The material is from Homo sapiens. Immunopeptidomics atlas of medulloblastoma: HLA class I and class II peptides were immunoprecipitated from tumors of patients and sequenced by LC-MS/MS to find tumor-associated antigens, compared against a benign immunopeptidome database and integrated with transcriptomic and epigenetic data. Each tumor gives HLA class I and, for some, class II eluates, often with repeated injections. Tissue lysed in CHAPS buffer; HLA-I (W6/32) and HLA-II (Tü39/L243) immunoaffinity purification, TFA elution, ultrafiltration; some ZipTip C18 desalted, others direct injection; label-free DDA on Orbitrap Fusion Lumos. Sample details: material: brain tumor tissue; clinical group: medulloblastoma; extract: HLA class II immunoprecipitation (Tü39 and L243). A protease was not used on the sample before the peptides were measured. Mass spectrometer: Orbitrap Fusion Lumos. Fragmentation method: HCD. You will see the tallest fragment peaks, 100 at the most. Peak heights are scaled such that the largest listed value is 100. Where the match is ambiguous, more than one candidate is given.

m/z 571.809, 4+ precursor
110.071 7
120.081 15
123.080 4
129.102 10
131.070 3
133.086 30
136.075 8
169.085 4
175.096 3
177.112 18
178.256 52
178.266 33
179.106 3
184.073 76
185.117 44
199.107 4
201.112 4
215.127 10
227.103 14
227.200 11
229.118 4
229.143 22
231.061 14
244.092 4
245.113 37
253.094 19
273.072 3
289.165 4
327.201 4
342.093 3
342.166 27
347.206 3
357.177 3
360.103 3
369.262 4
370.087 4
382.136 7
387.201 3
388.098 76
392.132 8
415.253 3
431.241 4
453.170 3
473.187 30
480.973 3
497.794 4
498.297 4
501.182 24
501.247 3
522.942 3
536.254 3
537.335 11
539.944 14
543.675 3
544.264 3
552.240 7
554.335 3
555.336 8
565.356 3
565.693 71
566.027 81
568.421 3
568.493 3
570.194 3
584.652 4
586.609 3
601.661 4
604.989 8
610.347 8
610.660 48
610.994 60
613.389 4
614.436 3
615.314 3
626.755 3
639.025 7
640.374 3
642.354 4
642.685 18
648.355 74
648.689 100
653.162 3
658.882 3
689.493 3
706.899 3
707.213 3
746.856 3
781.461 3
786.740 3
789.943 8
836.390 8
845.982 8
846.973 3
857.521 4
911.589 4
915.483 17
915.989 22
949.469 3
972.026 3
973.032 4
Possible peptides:
1. DHEAVNGILHFIDRVLLPPE	0.99
Molecular formula: C104H162N28O30; Theoretical neutral mass: 2283.2012 Da; Intensity explained: 36%; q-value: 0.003; Source protein: Stabilin-1 (STAB1, Q9NY15); Stretches of unproven order: D1-H2, N6-G7, H10-R14, V15-L16, P19-E20
Assignments: 648.689 b17+++ 13C, 648.355 b17+++, 610.994 b16+++ 13C, 610.660 b16+++, 245.113 y2+, 342.166 y3+, 915.989 b16++ 13C, 253.094 b2+, 915.483 b16++, 120.081 immonium F, 227.103 y2-H2O+, 539.944 b14+++, 836.390 b8+, 382.136 b3+, 110.071 immonium H, 552.240 b5+, 369.262 int. RVL, 453.170 b4+, 972.026 b17++, 949.469 b9+, 781.461 y13++